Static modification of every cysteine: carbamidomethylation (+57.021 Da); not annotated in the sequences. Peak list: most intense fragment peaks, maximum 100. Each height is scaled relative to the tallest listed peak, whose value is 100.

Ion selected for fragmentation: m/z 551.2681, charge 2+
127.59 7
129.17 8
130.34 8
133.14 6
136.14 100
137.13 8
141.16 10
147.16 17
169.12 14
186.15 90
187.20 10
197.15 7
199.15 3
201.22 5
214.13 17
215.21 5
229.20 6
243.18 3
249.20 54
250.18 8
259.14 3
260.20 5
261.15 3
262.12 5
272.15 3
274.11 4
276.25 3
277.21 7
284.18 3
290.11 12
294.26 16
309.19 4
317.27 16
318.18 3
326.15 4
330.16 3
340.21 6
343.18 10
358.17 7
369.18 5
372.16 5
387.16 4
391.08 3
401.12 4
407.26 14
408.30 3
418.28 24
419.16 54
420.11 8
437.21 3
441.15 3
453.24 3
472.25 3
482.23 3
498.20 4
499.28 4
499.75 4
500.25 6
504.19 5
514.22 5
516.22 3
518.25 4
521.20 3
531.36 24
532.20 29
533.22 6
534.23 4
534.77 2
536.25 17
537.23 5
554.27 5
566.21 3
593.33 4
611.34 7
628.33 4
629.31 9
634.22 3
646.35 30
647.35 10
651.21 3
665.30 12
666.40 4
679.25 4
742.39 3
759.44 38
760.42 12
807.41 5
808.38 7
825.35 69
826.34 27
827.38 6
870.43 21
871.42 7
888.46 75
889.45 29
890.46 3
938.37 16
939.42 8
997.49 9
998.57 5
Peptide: YLCEELFK
ID confidence: 99%
Other contenders: none in contention
Chemical formula: C51H76N10O15S
Calculated mass: 1100.5212 Da
Cleavages seen: 7 of 7
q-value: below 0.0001
Measured neutral mass: 1100.522 Da
Peak assignments:
129.17: y1-H2O
147.16: y1
249.20: a2
259.14: b2-H2O
294.26: y2
407.26: y3
408.30: y3 isotope
419.16: b3-H2O
420.11: b3-H2O isotope
437.21: b3
518.25: y4-H2O
536.25: y4
537.23: y4 isotope
566.21: b4
665.30: y5
666.40: y5 isotope
807.41: y6-H2O
825.35: y6
826.34: y6 isotope
938.37: y7
939.42: y7 isotope

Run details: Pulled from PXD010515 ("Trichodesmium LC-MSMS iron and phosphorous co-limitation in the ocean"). The sample under study is from Trichodesmium erythraeum IMS101. The sample: strain: IMS101. Digest: trypsin. Instrument for these spectra: Orbitrap Fusion. The fragment scans are low resolution (about ±0.5 m/z).